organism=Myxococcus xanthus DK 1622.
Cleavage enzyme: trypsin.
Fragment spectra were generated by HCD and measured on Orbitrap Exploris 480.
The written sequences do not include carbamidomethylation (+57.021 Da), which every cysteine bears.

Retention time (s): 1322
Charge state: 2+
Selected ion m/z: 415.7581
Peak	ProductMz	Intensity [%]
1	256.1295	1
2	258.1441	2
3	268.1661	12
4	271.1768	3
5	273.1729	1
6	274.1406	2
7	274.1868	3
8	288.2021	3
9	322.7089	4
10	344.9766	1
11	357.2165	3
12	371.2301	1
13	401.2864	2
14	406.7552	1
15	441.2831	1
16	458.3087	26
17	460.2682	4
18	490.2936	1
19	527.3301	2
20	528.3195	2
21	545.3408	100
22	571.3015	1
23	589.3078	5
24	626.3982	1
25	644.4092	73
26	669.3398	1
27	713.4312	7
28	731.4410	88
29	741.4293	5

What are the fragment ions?
288.20: y2 | 401.29: y3 | 458.31: y4 | 545.34: y5 | 273.17: y5++ | 644.41: y6 | 322.71: y6++ | 731.44: y7 | 271.18: y2-NH3 | 441.28: y4-NH3 | 527.33: y5-H2O | 528.32: y5-NH3 | 626.40: y6-H2O | 713.43: y7-H2O | 357.22: y7-H2O++ | 268.17: b3-H2O | 406.76: prec-H2O++ | 256.13: int SVS-H2O | 258.14: int SGL | 274.14: int SVS | 371.23: int SGLI

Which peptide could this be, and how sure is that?
#1 VSVSGLIR (0.99)

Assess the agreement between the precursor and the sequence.
Computed m/z 415.7584, giving -0.6 ppm error.

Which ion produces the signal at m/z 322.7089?
m/z 322.7089 is y6++: the last 6 residues (VSGLIR), charge 2+.

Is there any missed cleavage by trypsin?
None.

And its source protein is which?
Uncharacterized protein (MXAN_4211, Q1D4N7), residues 210 to 217.